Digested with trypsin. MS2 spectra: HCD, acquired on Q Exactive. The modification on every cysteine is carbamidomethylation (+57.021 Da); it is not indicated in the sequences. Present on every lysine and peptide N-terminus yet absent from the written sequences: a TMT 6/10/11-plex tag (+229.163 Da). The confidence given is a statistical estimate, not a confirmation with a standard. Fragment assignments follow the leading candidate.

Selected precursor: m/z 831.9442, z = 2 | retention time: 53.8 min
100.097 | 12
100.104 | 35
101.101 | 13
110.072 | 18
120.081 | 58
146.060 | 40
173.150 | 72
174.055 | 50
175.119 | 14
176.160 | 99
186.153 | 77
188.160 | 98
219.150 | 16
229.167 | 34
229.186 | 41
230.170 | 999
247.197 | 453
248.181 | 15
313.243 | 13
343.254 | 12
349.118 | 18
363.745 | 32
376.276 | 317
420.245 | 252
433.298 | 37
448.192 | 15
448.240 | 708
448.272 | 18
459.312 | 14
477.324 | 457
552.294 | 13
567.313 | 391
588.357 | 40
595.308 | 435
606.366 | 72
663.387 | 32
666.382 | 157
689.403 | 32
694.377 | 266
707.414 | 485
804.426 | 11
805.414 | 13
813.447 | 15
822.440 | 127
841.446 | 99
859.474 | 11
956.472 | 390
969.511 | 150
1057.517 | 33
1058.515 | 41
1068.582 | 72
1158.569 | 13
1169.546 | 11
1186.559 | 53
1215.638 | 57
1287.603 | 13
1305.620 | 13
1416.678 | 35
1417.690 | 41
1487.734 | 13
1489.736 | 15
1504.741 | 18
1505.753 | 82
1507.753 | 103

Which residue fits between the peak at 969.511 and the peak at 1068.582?
The gap is 99.071, which matches valine (V), residue mass 99.068.

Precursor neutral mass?
1661.874 Da. Working: subtract the proton mass 1.00728 from the m/z, then multiply by 2.

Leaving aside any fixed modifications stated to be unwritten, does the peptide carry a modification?
Yes. To be listed: dioxidation on W1.

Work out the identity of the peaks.
376.276 = y1, 477.324 = y2, 606.366 = y3, 707.414 = y4, 822.440 = y5, 969.511 = y6, 1068.582 = y7, 1215.638 = y8, 448.240 = b1, 595.308 = b2, 694.377 = b3, 841.446 = b4, 956.472 = b5, 1057.517 = b6, 1186.559 = b7, 1287.603 = b8, 459.312 = y2-H2O, 588.357 = y3-H2O, 689.403 = y4-H2O, 804.426 = y5-H2O, 805.414 = y5-NH3, 420.245 = a1, 567.313 = a2, 666.382 = a3, 813.447 = a4, 1158.569 = a7, 120.081 = imm. F, 230.170 = tag ion, 1058.515 = b6 13C

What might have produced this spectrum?
W[+31.9898]FVFDTETK, probability 0.90

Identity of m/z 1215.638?
m/z 1215.638 = y8; the last 8 residues (FVFDTETK), charge 1+.

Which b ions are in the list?
b1, b2, b3, b4, b5, b6, b7 and b8.

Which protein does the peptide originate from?
Echinoderm microtubule-associated protein-like 1 (Eml1, Q05BC3), residues 607 to 615.